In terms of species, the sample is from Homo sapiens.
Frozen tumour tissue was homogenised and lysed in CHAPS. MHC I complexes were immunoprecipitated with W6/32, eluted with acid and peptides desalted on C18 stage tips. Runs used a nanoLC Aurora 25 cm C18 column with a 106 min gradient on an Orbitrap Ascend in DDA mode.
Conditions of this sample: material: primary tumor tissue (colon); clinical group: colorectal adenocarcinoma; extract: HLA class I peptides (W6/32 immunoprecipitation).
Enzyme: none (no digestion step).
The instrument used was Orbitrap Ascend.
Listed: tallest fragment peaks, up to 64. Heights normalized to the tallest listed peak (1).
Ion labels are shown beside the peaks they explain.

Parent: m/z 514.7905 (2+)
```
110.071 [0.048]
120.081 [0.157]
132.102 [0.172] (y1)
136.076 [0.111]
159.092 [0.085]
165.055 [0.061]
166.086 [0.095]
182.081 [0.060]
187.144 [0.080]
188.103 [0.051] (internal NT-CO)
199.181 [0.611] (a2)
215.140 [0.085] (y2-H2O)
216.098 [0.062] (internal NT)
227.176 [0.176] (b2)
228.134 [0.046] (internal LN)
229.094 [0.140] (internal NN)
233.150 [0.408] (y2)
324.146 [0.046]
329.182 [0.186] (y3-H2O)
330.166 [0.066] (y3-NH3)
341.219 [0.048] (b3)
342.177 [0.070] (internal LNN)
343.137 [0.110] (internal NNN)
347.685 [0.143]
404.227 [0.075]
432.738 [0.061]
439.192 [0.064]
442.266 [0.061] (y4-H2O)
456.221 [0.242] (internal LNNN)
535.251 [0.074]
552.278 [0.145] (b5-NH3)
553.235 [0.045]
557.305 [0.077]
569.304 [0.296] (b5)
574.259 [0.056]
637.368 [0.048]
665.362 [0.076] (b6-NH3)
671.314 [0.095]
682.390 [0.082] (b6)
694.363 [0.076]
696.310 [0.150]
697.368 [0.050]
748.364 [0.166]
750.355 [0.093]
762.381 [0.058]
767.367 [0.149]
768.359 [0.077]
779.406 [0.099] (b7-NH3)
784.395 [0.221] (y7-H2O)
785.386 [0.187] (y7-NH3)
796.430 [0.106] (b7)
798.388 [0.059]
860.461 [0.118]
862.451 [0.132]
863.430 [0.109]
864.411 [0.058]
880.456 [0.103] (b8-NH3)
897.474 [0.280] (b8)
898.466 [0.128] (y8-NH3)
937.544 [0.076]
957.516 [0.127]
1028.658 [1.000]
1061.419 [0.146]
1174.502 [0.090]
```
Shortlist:
- ILNNNLNTL [very strong]
Modifications: none
Calculated mass: 1027.5662 Da
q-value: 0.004
Protein's organism: Homo sapiens
Neutral mass: 1027.566 Da
Order taken from the database: none